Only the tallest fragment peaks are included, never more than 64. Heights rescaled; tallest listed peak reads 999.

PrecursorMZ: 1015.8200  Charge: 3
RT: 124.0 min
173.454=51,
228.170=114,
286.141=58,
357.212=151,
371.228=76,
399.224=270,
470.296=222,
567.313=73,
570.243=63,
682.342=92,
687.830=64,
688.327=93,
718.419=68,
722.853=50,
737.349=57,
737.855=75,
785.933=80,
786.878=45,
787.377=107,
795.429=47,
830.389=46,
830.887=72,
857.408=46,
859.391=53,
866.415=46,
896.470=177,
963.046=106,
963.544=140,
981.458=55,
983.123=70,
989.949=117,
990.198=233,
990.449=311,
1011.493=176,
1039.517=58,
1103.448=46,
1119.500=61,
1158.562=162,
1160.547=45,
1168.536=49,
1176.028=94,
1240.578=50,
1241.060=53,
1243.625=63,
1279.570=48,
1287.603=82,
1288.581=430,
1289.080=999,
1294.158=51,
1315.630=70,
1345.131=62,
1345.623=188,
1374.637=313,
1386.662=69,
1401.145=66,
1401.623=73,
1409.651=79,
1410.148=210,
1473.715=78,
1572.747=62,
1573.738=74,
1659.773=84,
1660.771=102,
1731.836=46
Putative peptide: VKELPELDDEFAGEVSEFDTLDEYKK
Assignment confidence: 99%
Close rivals: none
PTMs: none
Formula: C136H205N29O50
Monoisotopic mass: 3044.4390 Da
Share of listed intensity explained: 68%
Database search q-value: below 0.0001
Peak labels: 567.31 [y4] | 682.34 [y5] | 795.43 [y6] | 896.47 [y7] | 1011.49 [y8] | 1158.56 [y9] | 1287.60 [y10] | 1374.64 [y11] | 687.83 [y11^2] | 1473.72 [y12] | 737.35 [y12^2] | 1659.77 [y14] | 830.39 [y14^2] | 1288.58 [y22^2] | 1345.13 [y23^2] | 1409.65 [y24^2] | 228.17 [b2] | 357.21 [b3] | 470.30 [b4] | 1039.52 [b9] | 1315.63 [b11] | 1386.66 [b12] | 1572.75 [b14] | 786.88 [b14^2] | 857.41 [y15-NH3^2] | 1279.57 [y22-H2O^2] | 1401.15 [y24-NH3^2] | 286.14 [int GEV] | 371.23 [int KEL] | 570.24 [int PELDD] | 688.33 [y11^2 iso1] | 737.86 [y12^2 iso1] | 830.89 [y14^2 iso1] | 1289.08 [y22^2 iso1] | 1345.62 [y23^2 iso1] | 1410.15 [y24^2 iso1] | 1573.74 [b14 iso1] | 1660.77 [y14 iso1]

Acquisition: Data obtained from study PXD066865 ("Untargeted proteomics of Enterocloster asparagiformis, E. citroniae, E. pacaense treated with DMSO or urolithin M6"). enzyme=trypsin. Measurements were performed with Orbitrap Fusion as the instrument.